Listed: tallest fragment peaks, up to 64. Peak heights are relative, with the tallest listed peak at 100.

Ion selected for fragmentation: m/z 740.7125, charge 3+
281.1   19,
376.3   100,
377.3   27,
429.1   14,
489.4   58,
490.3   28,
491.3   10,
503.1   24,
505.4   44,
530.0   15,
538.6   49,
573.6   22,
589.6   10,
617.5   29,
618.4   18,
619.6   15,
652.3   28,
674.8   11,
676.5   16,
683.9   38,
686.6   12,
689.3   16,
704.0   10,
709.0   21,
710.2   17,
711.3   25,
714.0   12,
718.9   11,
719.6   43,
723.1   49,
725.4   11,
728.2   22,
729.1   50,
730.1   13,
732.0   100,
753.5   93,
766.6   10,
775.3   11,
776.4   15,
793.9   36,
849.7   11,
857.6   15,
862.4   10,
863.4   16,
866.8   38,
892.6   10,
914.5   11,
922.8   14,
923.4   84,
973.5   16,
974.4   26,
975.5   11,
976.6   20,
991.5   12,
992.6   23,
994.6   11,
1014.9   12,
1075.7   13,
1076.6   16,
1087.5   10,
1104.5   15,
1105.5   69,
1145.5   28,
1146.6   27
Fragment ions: 376.3 = y(1) | 377.3 = y(1) iso1 | 489.4 = y(2) | 530.0 = b(9)++ | 538.6 = y(7)++ | 573.6 = b(10)++ or y(8)-NH3++ | 617.5 = y(3) | 674.8 = y(10)++ | 686.6 = b(12)++ | 689.3 = b(5) | 766.6 = y(12)++ | 849.7 = y(5) | 857.6 = b(15)-H2O++ | 866.8 = b(15)++ | 1075.7 = y(7) | 1145.5 = b(10)
ID: [TMT6plex]-EDAGSPSQGSPETMQLK[TMT6plex] [90%]
Modified residues: a TMT 6/10/11-plex tag on the N-terminus and a TMT 6/10/11-plex tag on K17
Elemental formula: C87[13C]8H156N22[15N]2O34S
Monoisotopic mass: 2219.1146 Da
Error: +0.5 ppm
Protein match: Y+L amino acid transporter 2 (Slc7a6, Q8BGK6)
Protein's organism: Mus musculus
Order not shown by the fragments: E1-S5, P6-S7, Q8-G9, P11-E12, T13-M14

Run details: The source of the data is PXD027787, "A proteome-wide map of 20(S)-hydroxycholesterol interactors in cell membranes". The sample was prepared from Mus musculus. Experimental condition: strain: NIH3T3; material: cell lysate; extract: biotinylated 20(S)-hydroxycholesterol probe pulldown; method: TMT6plex labelling, real-time search. The sample was digested using trypsin. Ion dissociation was performed by CID. Fragments were measured at unit resolution, so match them within 0.5 m/z.